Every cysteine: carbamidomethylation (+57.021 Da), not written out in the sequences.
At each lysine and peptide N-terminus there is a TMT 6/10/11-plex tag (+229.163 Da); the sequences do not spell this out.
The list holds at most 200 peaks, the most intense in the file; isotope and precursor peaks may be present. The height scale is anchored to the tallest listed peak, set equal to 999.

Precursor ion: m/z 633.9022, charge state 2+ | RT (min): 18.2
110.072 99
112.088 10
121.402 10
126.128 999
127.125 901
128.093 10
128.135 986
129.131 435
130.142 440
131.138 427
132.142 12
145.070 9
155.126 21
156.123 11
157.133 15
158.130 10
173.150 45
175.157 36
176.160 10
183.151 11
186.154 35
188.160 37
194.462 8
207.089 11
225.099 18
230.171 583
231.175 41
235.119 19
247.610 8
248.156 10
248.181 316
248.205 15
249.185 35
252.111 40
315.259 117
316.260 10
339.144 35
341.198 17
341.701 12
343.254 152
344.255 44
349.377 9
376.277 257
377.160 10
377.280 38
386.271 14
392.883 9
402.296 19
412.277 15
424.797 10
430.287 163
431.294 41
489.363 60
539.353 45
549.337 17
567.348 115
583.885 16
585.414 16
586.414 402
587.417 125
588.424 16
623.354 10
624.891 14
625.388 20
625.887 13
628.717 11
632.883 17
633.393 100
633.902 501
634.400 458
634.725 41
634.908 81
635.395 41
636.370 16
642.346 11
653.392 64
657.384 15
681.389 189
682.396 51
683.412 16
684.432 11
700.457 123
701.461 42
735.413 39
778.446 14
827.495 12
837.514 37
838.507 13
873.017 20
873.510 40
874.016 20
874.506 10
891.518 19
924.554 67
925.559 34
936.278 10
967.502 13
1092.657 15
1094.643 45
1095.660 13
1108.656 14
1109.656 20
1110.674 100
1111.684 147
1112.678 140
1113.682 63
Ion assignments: reporter ion at 126.128, reporter ion at 128.135, reporter ion at 127.125, intact tag at 230.171, parent 2+ at 633.902, parent 2+ isotope at 634.400, reporter ion at 130.142, reporter ion at 129.131, reporter ion at 131.138, y3 at 586.414, y1 at 376.277, b4 at 681.389, b2 at 430.287, b1 at 343.254, y3 isotope at 587.417, y4 at 700.457, a1 at 315.259, b3 at 567.348, imm H at 110.072, y6 at 924.554, a4 at 653.392, y2 at 489.363, b4 isotope at 682.396, a3 at 539.353, b1 isotope at 344.255, y4 isotope at 701.461, intact tag isotope at 231.175, b2 isotope at 431.294, b6-H2O at 873.510, internal-HN at 252.111, y1 isotope at 377.280, y5 at 837.514, internal-SHN at 339.144, y6 isotope at 925.559, parent-NH3 2+ at 625.388, b6 at 891.518, a2 at 402.296, internal-SH at 225.099, b3-H2O at 549.337, b4 2+ at 341.198, y3 2nd isotope at 588.424, b2-H2O at 412.277, parent-H2O 2+ at 624.891, b5 at 778.446, parent-NH3 2+ isotope at 625.887, reporter ion isotope at 132.142, b4 2+ isotope at 341.701, internal-SH-H2O at 207.089, a1 isotope at 316.260, b6-H2O isotope at 874.506
Candidate sequences:
#1 LSHNPLK | confident, 99%
Matched intensity: 82%
Backbone bonds with an ion: 6 of 6
Species: Homo sapiens
Order not shown by the fragments: none

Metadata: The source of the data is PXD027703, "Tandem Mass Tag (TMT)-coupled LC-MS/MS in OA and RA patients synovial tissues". The sample comes from Homo sapiens. Experimental condition: run type: fraction series; material: synovial tissue; mixed groups: rheumatoid arthritis pools and osteoarthritis pools; extract: high pH reversed-phase peptide fraction. The peptides result from digestion with trypsin. Precursors were fragmented using HCD; instrument: Q Exactive.